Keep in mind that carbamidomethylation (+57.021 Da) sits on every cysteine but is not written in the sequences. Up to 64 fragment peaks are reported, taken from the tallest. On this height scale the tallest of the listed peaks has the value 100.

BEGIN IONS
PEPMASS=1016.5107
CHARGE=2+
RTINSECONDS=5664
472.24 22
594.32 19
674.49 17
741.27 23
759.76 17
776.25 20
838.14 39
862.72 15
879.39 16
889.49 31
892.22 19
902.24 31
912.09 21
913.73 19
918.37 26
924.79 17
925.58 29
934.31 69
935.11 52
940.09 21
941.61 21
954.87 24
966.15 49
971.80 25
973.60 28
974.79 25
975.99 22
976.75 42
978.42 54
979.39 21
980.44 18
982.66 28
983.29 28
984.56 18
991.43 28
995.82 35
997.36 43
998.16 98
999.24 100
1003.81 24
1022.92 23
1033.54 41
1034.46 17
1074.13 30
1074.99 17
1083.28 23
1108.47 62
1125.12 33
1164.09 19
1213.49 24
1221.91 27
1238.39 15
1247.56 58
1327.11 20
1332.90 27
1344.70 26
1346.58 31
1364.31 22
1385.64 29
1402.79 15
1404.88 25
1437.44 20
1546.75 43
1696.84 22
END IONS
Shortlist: {"EDGLASIVDVMTSELPVEK": "probable"}
Elemental formula: C87H146N20O33S; Explained intensity: 19%
Identified fragments: {"y4": 472.24, "y8": 902.24, "y9": 1033.54, "y11": 1247.56, "y12": 1346.58, "y14": 1546.75, "b10": 999.24, "b12-H2O": 1213.49, "y9 isotope": 1034.46}

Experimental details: Cleavage enzyme: trypsin. Ion dissociation was performed by CID. Fragment m/z values are accurate only to about 0.5.